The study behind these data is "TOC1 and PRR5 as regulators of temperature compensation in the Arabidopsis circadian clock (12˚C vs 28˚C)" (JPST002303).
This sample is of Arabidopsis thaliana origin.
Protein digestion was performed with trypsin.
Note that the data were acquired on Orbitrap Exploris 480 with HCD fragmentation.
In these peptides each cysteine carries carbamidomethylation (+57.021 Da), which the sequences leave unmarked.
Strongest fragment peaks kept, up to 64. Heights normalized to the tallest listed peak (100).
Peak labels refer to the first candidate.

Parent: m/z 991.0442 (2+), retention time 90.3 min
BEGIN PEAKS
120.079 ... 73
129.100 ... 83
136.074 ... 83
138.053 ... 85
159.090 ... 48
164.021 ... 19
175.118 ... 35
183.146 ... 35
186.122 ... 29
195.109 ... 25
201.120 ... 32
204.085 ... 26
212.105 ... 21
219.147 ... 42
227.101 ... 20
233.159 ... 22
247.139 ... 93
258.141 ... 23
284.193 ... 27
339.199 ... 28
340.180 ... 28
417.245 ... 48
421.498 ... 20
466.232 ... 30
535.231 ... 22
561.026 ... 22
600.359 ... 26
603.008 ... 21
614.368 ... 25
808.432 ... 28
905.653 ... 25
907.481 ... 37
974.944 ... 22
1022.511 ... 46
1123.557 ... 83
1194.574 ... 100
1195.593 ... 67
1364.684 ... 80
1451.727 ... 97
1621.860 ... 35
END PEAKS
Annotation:
mz,ion
175.118,y(1)
466.232,y(3)
808.432,y(6)
907.481,y(7)
1022.511,y(8)
1123.557,y(9)
1194.574,y(10)
1364.684,y(12)
1451.727,y(13)
1621.860,y(15)
247.139,b(2)
417.245,b(4)
219.147,a(2)
258.141,internal GLS
284.193,internal IGL
120.079,immonium F
136.074,immonium Y
Peptide: VFIGLSGLATDVQTLYQR - probable, 90%
PTMs: none
Elemental formula: C90H145N23O27
Calculated monoisotopic mass: 1980.0680 Da
Intensity explained: 56%
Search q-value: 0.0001